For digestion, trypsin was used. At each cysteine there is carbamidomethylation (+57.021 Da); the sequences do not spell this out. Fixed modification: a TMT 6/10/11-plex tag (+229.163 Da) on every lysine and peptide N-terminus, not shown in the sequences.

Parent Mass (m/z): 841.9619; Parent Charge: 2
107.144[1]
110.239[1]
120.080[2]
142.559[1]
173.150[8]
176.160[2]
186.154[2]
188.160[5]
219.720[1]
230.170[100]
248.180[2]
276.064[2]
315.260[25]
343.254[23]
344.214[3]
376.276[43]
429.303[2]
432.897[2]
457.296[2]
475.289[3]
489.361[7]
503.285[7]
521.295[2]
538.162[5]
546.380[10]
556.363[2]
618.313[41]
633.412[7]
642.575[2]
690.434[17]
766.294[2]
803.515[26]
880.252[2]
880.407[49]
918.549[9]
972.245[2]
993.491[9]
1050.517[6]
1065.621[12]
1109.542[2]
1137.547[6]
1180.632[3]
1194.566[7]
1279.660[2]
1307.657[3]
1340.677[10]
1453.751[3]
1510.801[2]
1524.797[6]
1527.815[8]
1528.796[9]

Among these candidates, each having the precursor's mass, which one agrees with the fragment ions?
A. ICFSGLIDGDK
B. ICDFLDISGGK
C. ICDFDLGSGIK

C. Ion matches (b and y): 6 for A, 11 for B and 19 for C.

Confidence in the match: high
Fragment matches:
376.276: y(1)
489.361: y(2)
546.380: y(3)
633.412: y(4)
690.434: y(5)
803.515: y(6)
918.549: y(7)
1065.621: y(8)
1180.632: y(9)
1340.677: y(10)
343.254: b(1)
503.285: b(2)
618.313: b(3)
880.407: b(5)
993.491: b(6)
1050.517: b(7)
1137.547: b(8)
1194.566: b(9)
1307.657: b(10)
315.260: a(1)
475.289: a(2)
1279.660: a(10)
276.064: int CD
538.162: int CDFD
120.080: immonium F
230.170: tag ion